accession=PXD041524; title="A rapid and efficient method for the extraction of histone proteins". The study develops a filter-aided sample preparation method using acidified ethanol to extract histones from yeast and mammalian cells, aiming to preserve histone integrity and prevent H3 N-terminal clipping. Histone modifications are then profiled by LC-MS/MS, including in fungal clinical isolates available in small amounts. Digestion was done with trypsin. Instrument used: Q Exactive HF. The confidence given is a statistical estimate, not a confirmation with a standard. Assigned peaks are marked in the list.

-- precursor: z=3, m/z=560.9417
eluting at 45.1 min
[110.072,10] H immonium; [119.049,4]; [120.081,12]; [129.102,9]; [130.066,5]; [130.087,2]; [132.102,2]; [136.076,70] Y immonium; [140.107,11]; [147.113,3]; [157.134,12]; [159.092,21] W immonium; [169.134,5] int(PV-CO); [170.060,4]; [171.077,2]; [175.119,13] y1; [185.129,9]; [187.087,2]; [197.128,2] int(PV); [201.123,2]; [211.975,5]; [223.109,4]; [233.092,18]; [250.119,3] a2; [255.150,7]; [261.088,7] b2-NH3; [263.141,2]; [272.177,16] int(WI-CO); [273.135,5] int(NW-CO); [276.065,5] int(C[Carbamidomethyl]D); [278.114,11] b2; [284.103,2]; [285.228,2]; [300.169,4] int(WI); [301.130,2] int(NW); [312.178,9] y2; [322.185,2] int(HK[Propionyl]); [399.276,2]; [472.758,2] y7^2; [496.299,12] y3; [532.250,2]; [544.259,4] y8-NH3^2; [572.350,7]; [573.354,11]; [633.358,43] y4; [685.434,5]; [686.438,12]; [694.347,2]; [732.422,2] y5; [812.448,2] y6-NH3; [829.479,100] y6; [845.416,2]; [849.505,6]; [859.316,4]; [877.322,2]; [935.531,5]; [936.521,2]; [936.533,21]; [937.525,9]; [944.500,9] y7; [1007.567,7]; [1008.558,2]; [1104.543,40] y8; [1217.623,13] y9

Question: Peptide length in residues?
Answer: Number of residues: 12.

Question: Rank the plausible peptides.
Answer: YNWIC[Carbamidomethyl]DPVHK[Propionyl]HR [fairly confident]

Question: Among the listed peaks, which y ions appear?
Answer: y1, y2, y3, y4, y5, y6, y7, y8 and y9.

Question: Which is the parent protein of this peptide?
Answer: Large ribosomal subunit protein eL15A (RPL15A, P05748), residues 148 to 159.